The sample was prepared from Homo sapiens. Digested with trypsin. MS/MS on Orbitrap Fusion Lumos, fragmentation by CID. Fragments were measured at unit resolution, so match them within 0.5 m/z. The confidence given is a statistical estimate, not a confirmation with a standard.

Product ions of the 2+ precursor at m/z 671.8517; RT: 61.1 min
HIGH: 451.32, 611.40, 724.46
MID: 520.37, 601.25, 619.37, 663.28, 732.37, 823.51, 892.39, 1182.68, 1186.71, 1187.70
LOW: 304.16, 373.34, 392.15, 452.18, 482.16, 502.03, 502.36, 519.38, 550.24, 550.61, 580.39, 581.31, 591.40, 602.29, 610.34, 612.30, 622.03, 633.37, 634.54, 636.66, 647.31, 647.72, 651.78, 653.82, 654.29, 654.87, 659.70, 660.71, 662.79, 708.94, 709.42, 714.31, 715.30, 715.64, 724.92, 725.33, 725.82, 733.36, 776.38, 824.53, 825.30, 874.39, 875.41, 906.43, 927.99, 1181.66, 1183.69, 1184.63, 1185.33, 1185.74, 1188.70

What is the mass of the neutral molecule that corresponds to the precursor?
From (m/z − 1.00728) × 2 we get 1341.689 Da.

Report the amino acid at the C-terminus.
K = lysine.

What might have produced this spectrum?
1) ENFEVLC(cam)K(tmtpro): very strong, 99%

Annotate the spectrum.
ion	m/z
y1	451.32
y1 iso1	452.18
b4	520.37
y6 2+	550.61
b5-H2O	601.25
y2	611.40
y2 iso1	612.30
b5	619.37
precursor-H2O 2+	662.79
b6-H2O	714.31
b6-NH3	715.30
y3	724.46
b6	732.37
b6 iso1	733.36
y4	823.51
y4 iso1	824.53
b7-H2O	874.39
b7	892.39

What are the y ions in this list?
y1, y2, y3, y4 and y6.

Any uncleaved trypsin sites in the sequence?
No site was missed.